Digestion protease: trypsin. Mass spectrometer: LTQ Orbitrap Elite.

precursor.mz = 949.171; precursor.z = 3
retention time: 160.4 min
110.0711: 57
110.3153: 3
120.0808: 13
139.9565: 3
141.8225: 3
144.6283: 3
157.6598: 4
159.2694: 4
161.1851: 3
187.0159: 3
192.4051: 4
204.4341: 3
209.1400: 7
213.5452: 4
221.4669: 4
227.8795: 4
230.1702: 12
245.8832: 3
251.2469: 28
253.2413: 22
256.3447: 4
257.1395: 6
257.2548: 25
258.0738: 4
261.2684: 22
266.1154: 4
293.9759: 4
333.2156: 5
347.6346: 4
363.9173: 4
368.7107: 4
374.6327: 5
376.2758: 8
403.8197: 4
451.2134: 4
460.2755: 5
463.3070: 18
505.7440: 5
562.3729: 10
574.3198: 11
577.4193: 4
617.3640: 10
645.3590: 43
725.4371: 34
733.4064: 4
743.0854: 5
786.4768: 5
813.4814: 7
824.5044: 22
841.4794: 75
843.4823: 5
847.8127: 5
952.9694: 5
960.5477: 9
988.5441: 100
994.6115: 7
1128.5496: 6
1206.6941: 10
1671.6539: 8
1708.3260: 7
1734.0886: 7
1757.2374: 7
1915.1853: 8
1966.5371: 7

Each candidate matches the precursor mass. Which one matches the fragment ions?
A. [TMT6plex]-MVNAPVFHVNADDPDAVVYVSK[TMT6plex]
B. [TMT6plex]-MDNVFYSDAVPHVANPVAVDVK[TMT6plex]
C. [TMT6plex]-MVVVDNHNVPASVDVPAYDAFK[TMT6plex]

A = [TMT6plex]-MVNAPVFHVNADDPDAVVYVSK[TMT6plex].

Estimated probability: 99%
What each peak is: H immonium at 110.0711; F immonium at 120.0808; tag ion at 230.1702; a1 at 333.2156; y1 at 376.2758; b2 at 460.2755; y2 at 463.3070; y3 at 562.3729; b3 at 574.3198; a4 at 617.3640; b4 at 645.3590; y4 at 725.4371; a6 at 813.4814; y5 at 824.5044; b6 at 841.4794; b16-H2O 2+ at 952.9694; a7 at 960.5477; b7 at 988.5441; y7 at 994.6115; y9 at 1206.6941